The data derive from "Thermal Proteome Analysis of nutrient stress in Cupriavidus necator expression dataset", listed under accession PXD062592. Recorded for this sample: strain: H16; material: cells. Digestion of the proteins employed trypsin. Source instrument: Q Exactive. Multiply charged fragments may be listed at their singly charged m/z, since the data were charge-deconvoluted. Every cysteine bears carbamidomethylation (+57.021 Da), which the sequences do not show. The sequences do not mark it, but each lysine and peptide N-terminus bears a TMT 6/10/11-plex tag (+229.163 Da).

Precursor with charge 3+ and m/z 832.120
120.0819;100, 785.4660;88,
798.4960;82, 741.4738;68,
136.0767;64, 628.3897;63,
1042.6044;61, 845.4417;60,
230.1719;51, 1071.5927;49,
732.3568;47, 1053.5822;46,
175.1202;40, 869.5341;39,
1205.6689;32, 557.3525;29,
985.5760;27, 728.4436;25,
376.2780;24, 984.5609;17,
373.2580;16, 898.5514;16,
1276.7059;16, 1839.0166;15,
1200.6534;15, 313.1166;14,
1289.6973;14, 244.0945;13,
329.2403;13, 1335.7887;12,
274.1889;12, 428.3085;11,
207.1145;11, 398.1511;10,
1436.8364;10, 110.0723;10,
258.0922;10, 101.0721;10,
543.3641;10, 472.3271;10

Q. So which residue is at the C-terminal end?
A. Arginine (R)

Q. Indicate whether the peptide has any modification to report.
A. Nope.

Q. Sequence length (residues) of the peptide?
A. 23 residues.

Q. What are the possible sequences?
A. VVEALGADSFAYGSLGGQAVVVR (prob. 99%)

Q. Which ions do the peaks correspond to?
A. 120.0819 -> imm(F), 785.4660 -> y8, 798.4960 -> b6, 741.4738 -> b5, 136.0767 -> imm(Y), 628.3897 -> b4, 1042.6044 -> y11, 230.1719 -> cleaved tag, 1071.5927 -> b9, 1053.5822 -> b9-H2O, 175.1202 -> y1, 869.5341 -> b7, 1205.6689 -> y12, 557.3525 -> b3, 985.5760 -> y10, 728.4436 -> y7, 984.5609 -> b8, 373.2580 -> y3, 898.5514 -> y9, 1276.7059 -> y13, 1200.6534 -> b10-H2O, 1289.6973 -> b11, 244.0945 -> int GAD, 329.2403 -> b1, 274.1889 -> y2, 428.3085 -> b2, 101.0721 -> imm(Q), 543.3641 -> y5, 472.3271 -> y4

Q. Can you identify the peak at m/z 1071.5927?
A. m/z 1071.5927 represents b9, namely the first 9 residues (VVEALGADS), charge 1+.